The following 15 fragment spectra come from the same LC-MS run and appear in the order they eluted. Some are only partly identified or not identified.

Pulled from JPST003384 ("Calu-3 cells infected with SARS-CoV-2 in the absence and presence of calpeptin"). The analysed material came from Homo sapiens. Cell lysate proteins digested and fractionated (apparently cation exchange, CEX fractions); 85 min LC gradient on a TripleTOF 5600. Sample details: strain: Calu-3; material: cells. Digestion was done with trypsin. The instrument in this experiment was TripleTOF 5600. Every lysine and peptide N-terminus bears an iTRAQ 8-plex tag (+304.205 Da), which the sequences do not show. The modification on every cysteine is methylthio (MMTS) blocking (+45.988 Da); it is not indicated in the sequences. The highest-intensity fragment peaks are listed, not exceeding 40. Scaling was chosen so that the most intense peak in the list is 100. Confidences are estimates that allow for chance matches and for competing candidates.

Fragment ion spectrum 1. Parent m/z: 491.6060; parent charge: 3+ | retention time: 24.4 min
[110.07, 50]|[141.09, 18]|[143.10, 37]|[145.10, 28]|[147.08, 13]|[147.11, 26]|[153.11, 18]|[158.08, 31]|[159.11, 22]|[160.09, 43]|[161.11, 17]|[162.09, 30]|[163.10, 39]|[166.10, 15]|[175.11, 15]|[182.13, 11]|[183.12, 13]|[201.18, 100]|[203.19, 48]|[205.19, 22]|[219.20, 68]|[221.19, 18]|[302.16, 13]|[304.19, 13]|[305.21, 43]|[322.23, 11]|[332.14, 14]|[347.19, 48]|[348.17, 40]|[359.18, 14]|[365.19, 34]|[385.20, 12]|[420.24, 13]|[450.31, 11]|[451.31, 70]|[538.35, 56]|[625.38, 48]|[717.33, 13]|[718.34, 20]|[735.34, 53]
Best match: DEADLSSK - 85%
Calculated mass: 1471.7980 Da; Precursor error: -1.2 ppm; Bond coverage: 5 of 7
What each peak is: 451.31 (y1); 538.35 (y2); 735.34 (b4); 625.38 (y3); 305.21 (whole tag); 717.33 (b4-H2O); 420.24 (b1)

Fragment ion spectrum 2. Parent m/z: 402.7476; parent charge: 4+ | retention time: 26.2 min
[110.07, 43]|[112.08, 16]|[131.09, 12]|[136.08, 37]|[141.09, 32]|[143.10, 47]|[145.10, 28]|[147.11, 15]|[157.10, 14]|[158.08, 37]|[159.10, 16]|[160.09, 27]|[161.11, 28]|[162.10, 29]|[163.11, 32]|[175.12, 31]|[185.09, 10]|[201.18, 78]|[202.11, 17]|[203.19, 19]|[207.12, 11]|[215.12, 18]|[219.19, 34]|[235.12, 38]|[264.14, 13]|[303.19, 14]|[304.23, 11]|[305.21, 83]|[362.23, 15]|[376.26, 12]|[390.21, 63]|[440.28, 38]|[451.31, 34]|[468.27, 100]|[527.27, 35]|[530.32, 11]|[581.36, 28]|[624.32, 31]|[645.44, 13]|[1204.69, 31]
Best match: unassigned

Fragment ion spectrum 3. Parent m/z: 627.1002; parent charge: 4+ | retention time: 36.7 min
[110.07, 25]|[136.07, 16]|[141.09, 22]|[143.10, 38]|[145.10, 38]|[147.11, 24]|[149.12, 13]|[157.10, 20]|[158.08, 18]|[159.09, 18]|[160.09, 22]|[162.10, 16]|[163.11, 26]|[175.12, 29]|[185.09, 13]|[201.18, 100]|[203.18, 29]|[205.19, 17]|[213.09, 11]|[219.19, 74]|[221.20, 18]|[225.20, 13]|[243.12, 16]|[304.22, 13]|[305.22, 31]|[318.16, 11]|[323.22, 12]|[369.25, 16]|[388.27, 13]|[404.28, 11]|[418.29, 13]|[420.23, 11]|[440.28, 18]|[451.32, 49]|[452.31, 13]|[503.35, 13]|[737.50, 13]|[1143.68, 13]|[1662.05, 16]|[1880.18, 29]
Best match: no reliable match

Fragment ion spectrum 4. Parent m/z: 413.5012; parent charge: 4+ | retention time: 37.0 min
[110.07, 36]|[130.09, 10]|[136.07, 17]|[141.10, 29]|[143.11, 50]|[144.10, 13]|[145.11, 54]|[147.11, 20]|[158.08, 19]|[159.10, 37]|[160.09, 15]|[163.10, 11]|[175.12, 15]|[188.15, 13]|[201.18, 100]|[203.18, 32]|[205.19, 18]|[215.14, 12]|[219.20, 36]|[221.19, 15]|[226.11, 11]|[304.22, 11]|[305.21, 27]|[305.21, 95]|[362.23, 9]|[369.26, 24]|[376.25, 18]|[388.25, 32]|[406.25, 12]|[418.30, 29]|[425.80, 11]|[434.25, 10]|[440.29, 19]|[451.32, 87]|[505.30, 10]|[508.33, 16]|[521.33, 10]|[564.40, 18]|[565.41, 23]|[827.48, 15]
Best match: none found

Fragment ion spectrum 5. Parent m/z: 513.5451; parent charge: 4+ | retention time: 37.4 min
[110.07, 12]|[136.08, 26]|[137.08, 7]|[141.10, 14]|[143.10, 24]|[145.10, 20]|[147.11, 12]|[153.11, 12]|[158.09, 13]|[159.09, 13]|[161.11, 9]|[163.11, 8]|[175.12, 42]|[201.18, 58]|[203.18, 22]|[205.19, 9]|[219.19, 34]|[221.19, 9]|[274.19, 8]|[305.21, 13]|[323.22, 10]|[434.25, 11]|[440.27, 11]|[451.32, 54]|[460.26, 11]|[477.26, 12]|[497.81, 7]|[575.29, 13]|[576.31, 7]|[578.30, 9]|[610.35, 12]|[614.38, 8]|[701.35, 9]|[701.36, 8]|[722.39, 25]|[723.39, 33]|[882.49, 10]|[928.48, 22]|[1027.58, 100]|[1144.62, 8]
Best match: GETLGPAPRAGGTMK - 20%; or GPEGFRGPKGDLGR - 15%
What each peak is (best match): 1027.58 (b8); 451.32 (y1); 723.39 (y4-NH3); 305.21 (whole tag)

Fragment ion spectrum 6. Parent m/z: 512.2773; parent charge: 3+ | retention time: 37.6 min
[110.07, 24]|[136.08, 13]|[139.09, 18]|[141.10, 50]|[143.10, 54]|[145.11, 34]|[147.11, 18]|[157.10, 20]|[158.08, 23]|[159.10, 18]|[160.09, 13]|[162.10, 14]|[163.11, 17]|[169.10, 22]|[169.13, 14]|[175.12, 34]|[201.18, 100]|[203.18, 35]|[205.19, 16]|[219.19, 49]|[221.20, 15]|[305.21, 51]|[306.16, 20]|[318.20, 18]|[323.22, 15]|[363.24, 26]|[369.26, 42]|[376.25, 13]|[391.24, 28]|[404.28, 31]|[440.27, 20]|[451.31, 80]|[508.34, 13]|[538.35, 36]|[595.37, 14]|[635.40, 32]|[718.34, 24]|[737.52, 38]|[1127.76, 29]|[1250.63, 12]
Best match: unidentified

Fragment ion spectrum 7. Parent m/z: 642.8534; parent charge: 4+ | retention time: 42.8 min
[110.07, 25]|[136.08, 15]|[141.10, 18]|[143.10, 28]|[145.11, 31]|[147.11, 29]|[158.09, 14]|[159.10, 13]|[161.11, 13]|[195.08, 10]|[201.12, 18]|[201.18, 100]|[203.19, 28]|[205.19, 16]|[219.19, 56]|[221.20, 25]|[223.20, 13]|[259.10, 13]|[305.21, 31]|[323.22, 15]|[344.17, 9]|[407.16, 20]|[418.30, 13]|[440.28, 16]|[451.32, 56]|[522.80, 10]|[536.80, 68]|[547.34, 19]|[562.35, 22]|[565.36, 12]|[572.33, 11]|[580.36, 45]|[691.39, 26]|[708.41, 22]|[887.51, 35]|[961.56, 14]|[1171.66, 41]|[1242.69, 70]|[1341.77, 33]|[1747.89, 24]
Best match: CNLEKVQM[Oxidation]MLQEK - 40%; or CNLEKVQMM[Oxidation]LQEK - 35%
What each peak is (best match): 1242.69 (b5); 451.32 (y1); 580.36 (y2); 1341.77 (b6); 691.39 (y3-NH3); 1747.89 (b9); 562.35 (y2-H2O); 708.41 (y3)

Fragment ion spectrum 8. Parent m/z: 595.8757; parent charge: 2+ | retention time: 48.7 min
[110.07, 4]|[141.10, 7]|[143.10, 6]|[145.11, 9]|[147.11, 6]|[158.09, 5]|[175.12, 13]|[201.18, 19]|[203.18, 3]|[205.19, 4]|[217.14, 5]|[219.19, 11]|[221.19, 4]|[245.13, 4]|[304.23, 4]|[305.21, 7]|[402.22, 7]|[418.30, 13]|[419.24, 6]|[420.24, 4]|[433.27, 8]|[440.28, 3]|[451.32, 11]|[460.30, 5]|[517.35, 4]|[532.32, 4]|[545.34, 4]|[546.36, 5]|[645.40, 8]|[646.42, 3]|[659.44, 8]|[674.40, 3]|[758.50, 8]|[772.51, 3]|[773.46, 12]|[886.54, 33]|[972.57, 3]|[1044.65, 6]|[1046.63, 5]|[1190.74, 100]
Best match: QILLPFR - 70%
What each peak is: 175.12 (y1); 645.40 (y5); 433.27 (b1); 758.50 (y6); 659.44 (b3); 402.22 (y3-NH3); 305.21 (whole tag); 419.24 (y3); 546.36 (b2); 158.09 (y1-NH3); 532.32 (y4); 772.51 (b4)

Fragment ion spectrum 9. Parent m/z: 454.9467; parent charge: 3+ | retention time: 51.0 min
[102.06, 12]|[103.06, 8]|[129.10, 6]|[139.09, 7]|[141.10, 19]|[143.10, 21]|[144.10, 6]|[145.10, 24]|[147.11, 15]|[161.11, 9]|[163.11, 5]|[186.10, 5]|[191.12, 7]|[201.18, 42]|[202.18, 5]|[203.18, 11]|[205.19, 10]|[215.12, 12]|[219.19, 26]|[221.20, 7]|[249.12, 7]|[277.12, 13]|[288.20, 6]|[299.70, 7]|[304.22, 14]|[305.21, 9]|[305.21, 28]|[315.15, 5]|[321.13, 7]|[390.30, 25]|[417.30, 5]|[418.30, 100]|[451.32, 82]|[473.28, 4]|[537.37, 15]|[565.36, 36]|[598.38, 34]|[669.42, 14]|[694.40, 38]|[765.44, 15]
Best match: no peptide assigned

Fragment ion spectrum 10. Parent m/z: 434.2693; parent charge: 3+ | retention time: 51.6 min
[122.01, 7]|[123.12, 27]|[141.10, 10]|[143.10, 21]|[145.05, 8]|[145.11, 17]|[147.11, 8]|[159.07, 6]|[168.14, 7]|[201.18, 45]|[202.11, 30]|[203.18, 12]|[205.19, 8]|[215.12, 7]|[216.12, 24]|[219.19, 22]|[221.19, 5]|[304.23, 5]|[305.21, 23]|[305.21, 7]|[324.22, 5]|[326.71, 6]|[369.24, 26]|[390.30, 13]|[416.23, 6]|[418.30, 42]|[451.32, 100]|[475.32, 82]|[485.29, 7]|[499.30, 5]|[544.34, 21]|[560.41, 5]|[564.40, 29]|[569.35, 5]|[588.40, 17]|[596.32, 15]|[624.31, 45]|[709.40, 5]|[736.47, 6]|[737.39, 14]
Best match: no confident match

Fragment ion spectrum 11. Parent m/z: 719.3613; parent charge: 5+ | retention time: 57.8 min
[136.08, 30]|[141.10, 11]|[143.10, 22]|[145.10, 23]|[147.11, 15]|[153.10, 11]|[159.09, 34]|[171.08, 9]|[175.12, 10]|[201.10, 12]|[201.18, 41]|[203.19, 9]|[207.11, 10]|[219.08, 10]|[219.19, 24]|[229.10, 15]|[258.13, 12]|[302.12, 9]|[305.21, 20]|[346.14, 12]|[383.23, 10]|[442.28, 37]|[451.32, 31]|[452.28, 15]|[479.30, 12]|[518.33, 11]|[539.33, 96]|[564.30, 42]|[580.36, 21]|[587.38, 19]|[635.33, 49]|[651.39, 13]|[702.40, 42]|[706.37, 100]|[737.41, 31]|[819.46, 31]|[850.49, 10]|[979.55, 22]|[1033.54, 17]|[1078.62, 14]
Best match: SGDAAIVDMVPGKPMCVESFSDYPPLGR - 90%
Calculated mass: 3591.7695 Da; Precursor error: +0.2 ppm; Bond coverage: 9 of 27
What each peak is: 706.37 (b5); 539.33 (y5); 635.33 (b4); 702.40 (y6); 564.30 (b3); 442.28 (y4); 819.46 (b6); 136.08 (imm. Y); 305.21 (whole tag); 587.38 (internal PGK); 1033.54 (b8); 229.10 (internal PM); 175.12 (y1)

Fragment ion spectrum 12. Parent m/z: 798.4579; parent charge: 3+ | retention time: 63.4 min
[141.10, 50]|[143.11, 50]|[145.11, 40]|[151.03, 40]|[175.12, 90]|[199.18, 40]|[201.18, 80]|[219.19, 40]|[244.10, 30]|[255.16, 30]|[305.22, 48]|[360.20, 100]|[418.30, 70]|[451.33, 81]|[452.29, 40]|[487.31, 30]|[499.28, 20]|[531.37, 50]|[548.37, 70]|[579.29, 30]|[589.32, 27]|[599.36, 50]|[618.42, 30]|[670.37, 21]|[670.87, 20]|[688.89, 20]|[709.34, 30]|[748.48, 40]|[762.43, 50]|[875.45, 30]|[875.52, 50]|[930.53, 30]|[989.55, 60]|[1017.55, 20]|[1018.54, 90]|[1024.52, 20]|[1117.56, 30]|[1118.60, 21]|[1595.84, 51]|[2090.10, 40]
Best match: none found

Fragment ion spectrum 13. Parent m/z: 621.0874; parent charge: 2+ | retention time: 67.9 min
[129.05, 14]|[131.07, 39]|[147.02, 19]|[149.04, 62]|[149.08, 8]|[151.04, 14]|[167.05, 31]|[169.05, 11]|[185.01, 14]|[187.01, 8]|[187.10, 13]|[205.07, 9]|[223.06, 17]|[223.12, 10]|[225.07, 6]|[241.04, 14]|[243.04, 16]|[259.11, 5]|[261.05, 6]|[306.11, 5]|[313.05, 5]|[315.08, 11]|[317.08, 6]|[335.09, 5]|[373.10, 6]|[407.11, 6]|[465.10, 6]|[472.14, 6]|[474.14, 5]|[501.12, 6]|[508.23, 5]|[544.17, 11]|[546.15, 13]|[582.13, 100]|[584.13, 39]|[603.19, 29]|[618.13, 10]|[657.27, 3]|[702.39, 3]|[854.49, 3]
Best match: not identified

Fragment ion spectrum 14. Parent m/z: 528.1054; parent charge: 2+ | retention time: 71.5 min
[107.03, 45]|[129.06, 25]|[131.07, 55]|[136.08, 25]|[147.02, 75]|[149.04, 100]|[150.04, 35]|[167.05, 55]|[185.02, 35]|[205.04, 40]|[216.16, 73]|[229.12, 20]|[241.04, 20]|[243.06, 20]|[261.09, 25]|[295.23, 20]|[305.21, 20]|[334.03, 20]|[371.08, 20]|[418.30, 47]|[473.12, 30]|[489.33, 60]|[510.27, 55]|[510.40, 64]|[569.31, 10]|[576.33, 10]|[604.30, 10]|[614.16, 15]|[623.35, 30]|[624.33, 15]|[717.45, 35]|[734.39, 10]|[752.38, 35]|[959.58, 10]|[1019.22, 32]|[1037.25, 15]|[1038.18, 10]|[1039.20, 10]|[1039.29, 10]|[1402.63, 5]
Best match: unassigned

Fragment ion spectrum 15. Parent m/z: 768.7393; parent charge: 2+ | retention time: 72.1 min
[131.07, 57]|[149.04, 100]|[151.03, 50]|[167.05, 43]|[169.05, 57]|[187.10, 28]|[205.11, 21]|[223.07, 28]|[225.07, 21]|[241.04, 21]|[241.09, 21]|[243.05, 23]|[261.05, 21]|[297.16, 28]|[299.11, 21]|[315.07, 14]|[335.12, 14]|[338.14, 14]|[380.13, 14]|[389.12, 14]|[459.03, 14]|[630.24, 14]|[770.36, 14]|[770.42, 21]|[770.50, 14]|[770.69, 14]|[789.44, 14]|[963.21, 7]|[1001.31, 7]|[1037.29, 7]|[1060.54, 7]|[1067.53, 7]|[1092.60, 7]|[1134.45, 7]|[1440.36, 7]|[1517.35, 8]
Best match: unassigned